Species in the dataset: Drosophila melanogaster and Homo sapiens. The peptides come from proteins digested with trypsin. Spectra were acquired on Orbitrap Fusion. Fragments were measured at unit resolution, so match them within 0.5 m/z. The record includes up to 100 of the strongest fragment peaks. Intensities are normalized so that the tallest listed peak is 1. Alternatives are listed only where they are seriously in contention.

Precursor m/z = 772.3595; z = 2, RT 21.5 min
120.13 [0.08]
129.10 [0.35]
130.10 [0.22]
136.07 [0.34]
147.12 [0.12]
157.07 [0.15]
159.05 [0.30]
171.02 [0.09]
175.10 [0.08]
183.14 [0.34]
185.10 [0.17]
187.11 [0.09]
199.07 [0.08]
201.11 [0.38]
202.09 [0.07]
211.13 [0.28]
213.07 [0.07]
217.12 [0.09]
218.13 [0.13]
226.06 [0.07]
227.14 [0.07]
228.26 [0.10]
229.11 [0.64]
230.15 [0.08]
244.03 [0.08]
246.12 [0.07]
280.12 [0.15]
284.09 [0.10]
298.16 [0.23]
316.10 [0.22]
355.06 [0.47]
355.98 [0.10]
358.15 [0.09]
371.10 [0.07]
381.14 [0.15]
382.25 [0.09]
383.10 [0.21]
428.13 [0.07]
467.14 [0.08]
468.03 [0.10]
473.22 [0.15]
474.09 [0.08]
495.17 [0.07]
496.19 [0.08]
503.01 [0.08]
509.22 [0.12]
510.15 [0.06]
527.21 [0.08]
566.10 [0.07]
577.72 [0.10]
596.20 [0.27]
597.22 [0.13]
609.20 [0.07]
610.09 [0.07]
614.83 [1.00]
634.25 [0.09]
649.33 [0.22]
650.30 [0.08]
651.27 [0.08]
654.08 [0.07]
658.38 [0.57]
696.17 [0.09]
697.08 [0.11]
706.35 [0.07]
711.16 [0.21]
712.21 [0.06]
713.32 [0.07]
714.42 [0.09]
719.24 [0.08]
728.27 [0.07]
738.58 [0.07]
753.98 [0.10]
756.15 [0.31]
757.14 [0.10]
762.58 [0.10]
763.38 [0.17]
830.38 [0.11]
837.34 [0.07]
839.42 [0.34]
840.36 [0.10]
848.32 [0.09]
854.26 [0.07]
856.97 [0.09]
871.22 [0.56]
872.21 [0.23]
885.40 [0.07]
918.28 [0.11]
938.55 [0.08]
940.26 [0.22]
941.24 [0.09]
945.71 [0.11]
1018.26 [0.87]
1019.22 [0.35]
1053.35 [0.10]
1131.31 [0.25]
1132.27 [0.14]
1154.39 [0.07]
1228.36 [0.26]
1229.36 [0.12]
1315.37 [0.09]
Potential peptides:
1. VESPLFDC[Carbamidomethyl]SQYAK 99%
Modified residues: carbamidomethylation on C8
Monoisotopic mass: 1542.7024 Da
Share of listed intensity explained: 49%
Bonds covered: 11 of 12
Species: Drosophila melanogaster
Fragment assignments:
- imm. F, 120.13
- y1-H2O, 129.10
- imm. Y, 136.07
- y1, 147.12
- a2, 201.11
- y2, 218.13
- b2, 229.11
- b3, 316.10
- y3, 381.14
- y4, 509.22
- y9++, 566.10
- y5, 596.20
- y5 isotope, 597.22
- y10++, 614.83
- y11++, 658.38
- y6, 756.15
- y6 isotope, 757.14
- p-H2O++, 763.38
- y7-NH3, 854.26
- y7, 871.22
- y7 isotope, 872.21
- y8, 1018.26
- y8 isotope, 1019.22
- y9, 1131.31
- y9 isotope, 1132.27
- y10, 1228.36
- y10 isotope, 1229.36
- y11, 1315.37